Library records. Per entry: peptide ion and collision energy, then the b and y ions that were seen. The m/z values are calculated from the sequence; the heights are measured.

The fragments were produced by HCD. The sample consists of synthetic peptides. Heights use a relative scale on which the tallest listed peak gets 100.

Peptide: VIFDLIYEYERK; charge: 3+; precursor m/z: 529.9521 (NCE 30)
147.11	2	y1
213.16	23	b2
303.21	8	y2
432.26	4	y3
444.22	8	y6^2
475.26	2	b4
500.76	12	y7^2
557.30	25	y8^2
595.32	19	y4
614.81	17	y9^2
688.35	91	y10^2
724.36	30	y5
744.89	14	y11^2
887.43	100	y6
1000.51	32	y7
1113.59	9	y8
1228.62	8	y9

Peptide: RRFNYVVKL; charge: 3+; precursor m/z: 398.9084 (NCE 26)
132.10	32	y1
157.11	1	b2^2
260.20	9	y2
287.66	1	b4^2
359.27	2	y3
369.20	11	b5^2
418.73	63	b6^2
468.26	94	b7^2
532.31	100	b8^2
737.38	2	b5
836.45	10	b6
935.52	4	b7

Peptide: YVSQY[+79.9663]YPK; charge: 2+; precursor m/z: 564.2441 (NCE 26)
147.11	2	y1
244.17	5	y2
263.14	20	b2
350.17	2	b3
407.23	2	y3
433.18	8	y6^2
482.71	2	y7^2
650.26	8	y4
778.32	5	y5
865.35	100	y6
884.32	1	b6
964.42	7	y7